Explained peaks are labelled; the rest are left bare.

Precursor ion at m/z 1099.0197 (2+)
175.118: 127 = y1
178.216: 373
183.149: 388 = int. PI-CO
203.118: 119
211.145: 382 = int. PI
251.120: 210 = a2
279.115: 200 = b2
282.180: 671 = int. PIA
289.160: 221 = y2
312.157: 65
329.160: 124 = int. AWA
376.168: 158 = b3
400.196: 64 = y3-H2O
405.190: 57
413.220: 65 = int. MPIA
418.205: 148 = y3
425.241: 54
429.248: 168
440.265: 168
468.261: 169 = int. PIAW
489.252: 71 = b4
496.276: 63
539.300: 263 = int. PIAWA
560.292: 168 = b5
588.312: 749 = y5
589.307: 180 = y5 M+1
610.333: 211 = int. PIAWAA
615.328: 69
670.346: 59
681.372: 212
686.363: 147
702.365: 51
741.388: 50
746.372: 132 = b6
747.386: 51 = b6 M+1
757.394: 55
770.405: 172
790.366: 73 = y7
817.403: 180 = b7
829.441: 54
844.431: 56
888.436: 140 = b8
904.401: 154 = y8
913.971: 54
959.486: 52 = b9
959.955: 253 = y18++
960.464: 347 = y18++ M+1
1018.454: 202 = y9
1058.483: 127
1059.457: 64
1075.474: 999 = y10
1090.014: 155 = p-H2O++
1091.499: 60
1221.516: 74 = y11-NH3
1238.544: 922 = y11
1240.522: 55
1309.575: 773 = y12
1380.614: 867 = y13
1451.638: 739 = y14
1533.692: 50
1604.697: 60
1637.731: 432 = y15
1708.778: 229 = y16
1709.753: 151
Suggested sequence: FMPIAWAAAYGNNSDGIENR, highly likely
Modifications: none
Elemental formula: C97H141N27O30S
Calculated monoisotopic mass: 2196.0058 Da
Share of listed intensity explained: 81%
Backbone bonds with an ion: 16 of 19
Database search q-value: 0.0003
Neutral mass: 2196.025 Da
Order taken from the database: F1-M2, S14-D15, G16-I17

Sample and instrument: Recorded for this sample: run type: standard; material: synthetic tryptic peptide pool. Note that the data were acquired on Orbitrap Fusion ETD with HCD fragmentation. No biological sample was used; the peptides were synthesised.